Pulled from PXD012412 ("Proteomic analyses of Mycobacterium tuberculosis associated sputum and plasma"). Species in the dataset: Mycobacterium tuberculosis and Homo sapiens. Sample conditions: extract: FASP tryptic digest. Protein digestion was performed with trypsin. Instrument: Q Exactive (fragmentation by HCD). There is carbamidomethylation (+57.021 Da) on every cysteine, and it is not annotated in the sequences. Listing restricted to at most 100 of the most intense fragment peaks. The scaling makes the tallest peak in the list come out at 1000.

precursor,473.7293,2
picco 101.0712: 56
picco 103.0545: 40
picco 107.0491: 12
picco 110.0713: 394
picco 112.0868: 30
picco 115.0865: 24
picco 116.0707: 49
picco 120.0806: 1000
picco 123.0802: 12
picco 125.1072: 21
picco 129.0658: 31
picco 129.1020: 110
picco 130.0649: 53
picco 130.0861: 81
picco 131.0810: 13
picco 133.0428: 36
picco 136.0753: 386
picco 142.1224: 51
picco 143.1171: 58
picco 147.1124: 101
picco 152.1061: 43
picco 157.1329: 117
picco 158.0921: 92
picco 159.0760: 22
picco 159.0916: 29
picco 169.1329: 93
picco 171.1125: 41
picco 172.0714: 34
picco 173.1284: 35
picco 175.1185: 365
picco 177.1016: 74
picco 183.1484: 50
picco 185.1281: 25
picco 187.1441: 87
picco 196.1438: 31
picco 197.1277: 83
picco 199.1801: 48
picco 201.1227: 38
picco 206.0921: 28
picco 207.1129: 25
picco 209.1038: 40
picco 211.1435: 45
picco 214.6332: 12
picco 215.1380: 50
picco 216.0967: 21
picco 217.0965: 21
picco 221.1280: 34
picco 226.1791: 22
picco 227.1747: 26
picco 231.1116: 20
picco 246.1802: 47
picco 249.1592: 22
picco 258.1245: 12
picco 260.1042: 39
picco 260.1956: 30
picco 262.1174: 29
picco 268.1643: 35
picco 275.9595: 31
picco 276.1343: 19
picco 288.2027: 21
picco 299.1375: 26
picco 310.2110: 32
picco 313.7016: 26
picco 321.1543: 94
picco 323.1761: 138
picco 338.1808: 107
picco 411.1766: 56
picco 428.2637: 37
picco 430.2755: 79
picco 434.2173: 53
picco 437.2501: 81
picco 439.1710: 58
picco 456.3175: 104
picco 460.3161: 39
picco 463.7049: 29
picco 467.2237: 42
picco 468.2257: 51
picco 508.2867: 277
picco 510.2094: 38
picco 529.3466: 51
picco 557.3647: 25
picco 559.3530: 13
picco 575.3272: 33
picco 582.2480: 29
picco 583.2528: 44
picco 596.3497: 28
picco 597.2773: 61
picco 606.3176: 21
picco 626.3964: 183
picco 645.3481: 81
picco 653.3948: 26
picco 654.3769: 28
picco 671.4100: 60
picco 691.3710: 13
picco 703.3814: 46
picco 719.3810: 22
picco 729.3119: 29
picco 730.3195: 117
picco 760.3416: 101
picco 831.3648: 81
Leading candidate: GN(-17.03)FHAVYR
Confidence: about even
Observed mass: 945.444 Da
Assignments: F immonium 120.0806; H immonium 110.0713; Y immonium 136.0753; y1 175.1185; y4 508.2867; y5++ 323.1761; y2 338.1808; y2-NH3 321.1543; y1-NH3 158.0921; y3 437.2501; y5 645.3481; int. AV-CO 143.1171; b4 439.1710; a4 411.1766; int. AV 171.1125; int. HA 209.1038; b5 510.2094; R-NH3 immonium 112.0868